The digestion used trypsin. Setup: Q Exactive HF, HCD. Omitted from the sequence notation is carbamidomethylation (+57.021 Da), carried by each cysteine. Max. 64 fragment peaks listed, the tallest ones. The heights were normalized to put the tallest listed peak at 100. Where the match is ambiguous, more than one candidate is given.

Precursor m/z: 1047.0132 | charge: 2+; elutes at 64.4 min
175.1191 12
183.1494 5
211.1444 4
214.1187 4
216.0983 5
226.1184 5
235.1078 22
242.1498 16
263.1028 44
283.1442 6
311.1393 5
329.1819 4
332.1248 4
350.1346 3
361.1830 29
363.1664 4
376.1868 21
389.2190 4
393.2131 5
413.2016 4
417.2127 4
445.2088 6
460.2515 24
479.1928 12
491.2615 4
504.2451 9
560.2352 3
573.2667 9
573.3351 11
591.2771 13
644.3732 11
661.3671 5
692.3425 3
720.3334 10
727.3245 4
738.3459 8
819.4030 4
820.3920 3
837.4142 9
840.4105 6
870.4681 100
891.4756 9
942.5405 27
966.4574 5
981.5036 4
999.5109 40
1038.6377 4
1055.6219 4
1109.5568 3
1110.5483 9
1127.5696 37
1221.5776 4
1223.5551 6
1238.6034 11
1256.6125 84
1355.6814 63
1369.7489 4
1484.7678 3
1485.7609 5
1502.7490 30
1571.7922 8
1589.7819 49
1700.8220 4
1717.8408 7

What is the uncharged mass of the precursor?
The m/z less the proton mass (1.00728), all multiplied by 2, is 2092.012 Da.

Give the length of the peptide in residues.
The peptide is 18 residues long.

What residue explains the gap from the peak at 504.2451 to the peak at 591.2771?
Observed 87.0320, residue mass 87.0320, matched to serine (S).

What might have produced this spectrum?
- DFLQSFVEQEPEAIVGER: 99%

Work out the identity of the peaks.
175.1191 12 y1
183.1494 5 ?
211.1444 4 ?
214.1187 4 ?
216.0983 5 internal-QS
226.1184 5 ?
235.1078 22 a2
242.1498 16 internal-LQ
263.1028 44 b2
283.1442 6 ?
311.1393 5 ?
329.1819 4 internal-LQS
332.1248 4 ?
350.1346 3 ?
361.1830 29 y3
363.1664 4 internal-QSF
376.1868 21 b3
389.2190 4 internal-FLQ
393.2131 5 ?
413.2016 4 ?
417.2127 4 ?
445.2088 6 ?
460.2515 24 y4
479.1928 12 ?
491.2615 4 ?
504.2451 9 b4
560.2352 3 ?
573.2667 9 b5-H2O
573.3351 11 y5
591.2771 13 b5
644.3732 11 y6
661.3671 5 ?
692.3425 3 ?
720.3334 10 b6-H2O
727.3245 4 ?
738.3459 8 b6
819.4030 4 b7-H2O
820.3920 3 b7-NH3
837.4142 9 b7
840.4105 6 ?
870.4681 100 y8
891.4756 9 ?
942.5405 27 ?
966.4574 5 b8
981.5036 4 y9-H2O
999.5109 40 y9
1038.6377 4 ?
1055.6219 4 ?
1109.5568 3 y10-H2O
1110.5483 9 y10-NH3
1127.5696 37 y10
1221.5776 4 ?
1223.5551 6 b10
1238.6034 11 y11-H2O
1256.6125 84 y11
1355.6814 63 y12
1369.7489 4 ?
1484.7678 3 ?
1485.7609 5 ?
1502.7490 30 y13
1571.7922 8 ?
1589.7819 49 y14
1700.8220 4 y15-NH3
1717.8408 7 y15

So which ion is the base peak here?
The ion y8 gives the peak at m/z 870.4681; it corresponds to the last 8 residues (PEAIVGER), charge 1+.

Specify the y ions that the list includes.
y1, y3, y4, y5, y6, y8, y9, y10, y11, y12, y13, y14 and y15.

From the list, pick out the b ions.
b2, b3, b4, b5, b6, b7, b8 and b10.

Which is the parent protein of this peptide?
Phycocyanin alpha phycocyanobilin lyase CpcF (cpcF, P72652), residues 186 to 203.